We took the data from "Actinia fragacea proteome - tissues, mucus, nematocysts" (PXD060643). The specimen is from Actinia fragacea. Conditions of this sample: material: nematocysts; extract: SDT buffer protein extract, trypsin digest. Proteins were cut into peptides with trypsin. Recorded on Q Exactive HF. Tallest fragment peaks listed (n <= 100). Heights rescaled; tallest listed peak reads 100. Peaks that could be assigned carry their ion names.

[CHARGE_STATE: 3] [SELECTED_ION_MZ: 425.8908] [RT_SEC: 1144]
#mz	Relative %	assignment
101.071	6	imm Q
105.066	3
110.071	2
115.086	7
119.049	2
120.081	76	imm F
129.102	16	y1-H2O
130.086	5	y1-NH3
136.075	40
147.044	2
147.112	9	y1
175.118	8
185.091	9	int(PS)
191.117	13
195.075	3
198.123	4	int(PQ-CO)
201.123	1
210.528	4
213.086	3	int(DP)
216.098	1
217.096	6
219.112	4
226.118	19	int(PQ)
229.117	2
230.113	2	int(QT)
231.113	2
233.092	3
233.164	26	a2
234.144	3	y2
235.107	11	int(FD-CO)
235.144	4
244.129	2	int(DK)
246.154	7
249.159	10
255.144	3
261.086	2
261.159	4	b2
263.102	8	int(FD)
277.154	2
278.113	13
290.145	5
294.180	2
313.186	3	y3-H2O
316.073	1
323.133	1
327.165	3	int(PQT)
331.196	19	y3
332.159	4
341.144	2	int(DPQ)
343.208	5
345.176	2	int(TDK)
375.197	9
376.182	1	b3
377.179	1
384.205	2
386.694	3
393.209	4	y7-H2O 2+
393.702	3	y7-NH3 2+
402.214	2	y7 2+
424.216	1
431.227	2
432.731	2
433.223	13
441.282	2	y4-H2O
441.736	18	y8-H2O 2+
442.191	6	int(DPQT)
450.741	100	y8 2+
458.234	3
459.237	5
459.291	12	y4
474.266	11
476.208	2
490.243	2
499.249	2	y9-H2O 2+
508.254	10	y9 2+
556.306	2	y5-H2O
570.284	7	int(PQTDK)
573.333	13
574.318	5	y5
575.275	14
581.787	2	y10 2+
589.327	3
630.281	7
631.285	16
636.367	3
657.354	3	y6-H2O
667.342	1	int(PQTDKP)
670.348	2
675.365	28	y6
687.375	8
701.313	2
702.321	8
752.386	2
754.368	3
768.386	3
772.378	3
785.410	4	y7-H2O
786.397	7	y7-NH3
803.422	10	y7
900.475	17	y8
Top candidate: IFDPQTDKPSK
Reliability: secure
Chemical formula: C57H90N14O19
Calculated mass: 1274.6507 Da
Precursor error: -0.1 ppm
Bond coverage: 10 of 10
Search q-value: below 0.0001
From protein: Actin-related protein 2/3 complex subunit 3 (LOC116307479, A0A6P8J1X6)
Location: 147-157
Another precursor seems to contribute: YNVVEAR (2+, m/z 425.73): y1 175.118, y2 246.154, b2 278.113, y3 375.197, b3 377.179, y4 474.266, y5 573.333, y6 687.375